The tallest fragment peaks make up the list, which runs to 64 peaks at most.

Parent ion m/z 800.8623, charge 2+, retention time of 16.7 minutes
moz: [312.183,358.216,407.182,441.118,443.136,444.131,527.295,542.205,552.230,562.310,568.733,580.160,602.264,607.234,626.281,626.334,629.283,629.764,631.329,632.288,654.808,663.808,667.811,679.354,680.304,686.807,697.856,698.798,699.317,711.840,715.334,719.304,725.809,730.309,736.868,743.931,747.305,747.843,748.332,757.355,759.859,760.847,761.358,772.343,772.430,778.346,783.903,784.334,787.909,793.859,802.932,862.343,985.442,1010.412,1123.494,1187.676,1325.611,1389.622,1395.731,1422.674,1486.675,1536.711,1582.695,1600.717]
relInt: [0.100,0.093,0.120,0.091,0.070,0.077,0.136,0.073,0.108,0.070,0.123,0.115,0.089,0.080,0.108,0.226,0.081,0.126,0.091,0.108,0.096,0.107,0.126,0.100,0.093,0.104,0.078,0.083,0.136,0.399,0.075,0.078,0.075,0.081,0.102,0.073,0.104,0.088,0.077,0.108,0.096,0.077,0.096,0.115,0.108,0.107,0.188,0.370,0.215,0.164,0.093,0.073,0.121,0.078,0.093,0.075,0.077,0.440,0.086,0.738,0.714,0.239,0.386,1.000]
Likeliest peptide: NPPGVSEM[Oxidation]M[Oxidation]NLSHR - 0.90
Modified residues: oxidation on M8 and oxidation on M9
Formula: C64H105N21O23S2
Calculated monoisotopic mass: 1599.7134 Da
Precursor mass error: -2.1 ppm
Matched intensity: 33%
Backbone bonds with an ion: 4 of 13
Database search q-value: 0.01
Precursor neutral mass: 1599.710 Da
Identified fragments: 312.18 is y2, 626.33 is y5, 686.81 is y12-NH3++, 1389.62 is y12, 1422.67 is y13-CH4SO, 1486.68 is y13, 1600.72 is prec

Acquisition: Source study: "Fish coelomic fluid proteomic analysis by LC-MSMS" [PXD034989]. The protein sample was treated with trypsin for digestion. Tandem mass spectra were obtained on timsTOF Pro.